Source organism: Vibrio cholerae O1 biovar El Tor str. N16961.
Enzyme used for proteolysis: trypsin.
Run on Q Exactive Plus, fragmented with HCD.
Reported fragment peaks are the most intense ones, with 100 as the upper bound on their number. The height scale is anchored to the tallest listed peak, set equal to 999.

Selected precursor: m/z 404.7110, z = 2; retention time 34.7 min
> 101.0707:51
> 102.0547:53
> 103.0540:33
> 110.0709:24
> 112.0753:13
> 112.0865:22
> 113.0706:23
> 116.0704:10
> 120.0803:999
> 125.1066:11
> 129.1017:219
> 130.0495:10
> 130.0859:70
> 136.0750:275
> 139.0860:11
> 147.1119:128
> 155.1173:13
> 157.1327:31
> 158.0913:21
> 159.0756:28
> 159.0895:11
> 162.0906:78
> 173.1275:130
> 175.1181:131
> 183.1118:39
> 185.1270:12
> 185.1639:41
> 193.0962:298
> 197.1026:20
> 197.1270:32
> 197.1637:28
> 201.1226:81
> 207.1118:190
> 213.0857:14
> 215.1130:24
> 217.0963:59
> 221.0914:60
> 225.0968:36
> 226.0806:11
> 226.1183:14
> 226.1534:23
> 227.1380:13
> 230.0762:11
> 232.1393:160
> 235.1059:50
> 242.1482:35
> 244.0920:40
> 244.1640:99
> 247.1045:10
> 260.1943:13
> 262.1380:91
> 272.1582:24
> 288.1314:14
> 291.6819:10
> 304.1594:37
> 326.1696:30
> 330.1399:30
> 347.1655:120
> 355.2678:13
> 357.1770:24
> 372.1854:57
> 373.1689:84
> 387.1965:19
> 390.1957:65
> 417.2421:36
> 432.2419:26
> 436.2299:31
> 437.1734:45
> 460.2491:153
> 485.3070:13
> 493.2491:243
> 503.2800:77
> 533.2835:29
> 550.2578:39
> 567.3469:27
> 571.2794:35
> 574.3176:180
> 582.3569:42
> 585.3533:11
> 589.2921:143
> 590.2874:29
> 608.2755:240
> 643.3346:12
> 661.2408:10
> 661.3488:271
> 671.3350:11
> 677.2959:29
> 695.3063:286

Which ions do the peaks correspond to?
Q immonium (101.0707), F immonium (120.0803), y(1)-H2O (129.1017), y(1)-NH3 (130.0859), y(1) (147.1119), a(2) (207.1118), b(2)-H2O (217.0963), b(2) (235.1059), y(2) (262.1380), int SAL (272.1582), b(3)-H2O (288.1314), int LQD (357.1770), y(3)-H2O (372.1854), y(3)-NH3 (373.1689), y(3) (390.1957), y(4) (503.2800), y(5) (574.3176), y(6)-H2O (643.3346), y(6) (661.3488)

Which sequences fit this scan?
1. FSALQDK: 0.90

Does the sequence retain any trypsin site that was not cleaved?
No site was missed.

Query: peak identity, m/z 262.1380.
The peak at m/z 262.1380 is y(2): the last 2 residues (DK), charge 1+.

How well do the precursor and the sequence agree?
Compared with the calculated m/z (404.7136), the error amounts to -6.5 ppm.